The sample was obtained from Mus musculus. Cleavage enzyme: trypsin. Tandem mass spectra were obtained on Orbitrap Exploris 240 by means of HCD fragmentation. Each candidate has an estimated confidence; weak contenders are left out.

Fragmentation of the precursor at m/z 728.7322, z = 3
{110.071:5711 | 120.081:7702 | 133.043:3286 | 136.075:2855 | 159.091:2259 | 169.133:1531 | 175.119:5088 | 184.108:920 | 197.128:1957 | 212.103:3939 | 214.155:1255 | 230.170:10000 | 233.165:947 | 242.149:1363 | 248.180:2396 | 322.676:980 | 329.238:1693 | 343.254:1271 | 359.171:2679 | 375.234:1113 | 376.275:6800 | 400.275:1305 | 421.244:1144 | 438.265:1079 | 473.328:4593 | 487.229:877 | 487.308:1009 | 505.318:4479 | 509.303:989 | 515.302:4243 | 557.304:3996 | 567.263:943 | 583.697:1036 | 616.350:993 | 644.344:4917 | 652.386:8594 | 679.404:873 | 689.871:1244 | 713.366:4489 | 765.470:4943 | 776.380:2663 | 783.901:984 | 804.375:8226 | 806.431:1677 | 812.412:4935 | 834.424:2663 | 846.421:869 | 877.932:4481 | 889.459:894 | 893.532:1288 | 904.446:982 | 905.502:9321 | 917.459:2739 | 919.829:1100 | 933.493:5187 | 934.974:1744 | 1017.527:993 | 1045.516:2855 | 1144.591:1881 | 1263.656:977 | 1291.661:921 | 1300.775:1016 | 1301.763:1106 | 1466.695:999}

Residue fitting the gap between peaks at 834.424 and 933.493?
The gap amounts to 99.069; the matching residue is valine (V) at residue mass 99.068.

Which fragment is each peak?
120.08 Imm-F, 136.08 Imm-Y, 212.10 int. PGG, 230.17 intact tag, 359.17 int. PNF, 376.28 y1, 438.27 y5-H2O(2+), 487.23 int. PNFQ, 487.31 y2-H2O, 505.32 y2, 652.39 y3, 765.47 y4, 806.43 a8, 834.42 b8, 893.53 y5, 905.50 a9, 933.49 b9, 1144.59 b11, 1263.66 a12, 1291.66 b12

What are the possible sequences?
YVRPGGGFVPNFQLFEK[+229.1629] [confident]

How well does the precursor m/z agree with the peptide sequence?
Using the theoretical m/z of 728.7316, one obtains an error of +0.8 ppm.

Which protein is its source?
Glutathione peroxidase 3 (Gpx3, P46412), residues 121 to 137.

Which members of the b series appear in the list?
b8, b9, b11 and b12.

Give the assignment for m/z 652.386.
Peak at m/z 652.386, assigned y3: the last 3 residues (FEK), charge 1+.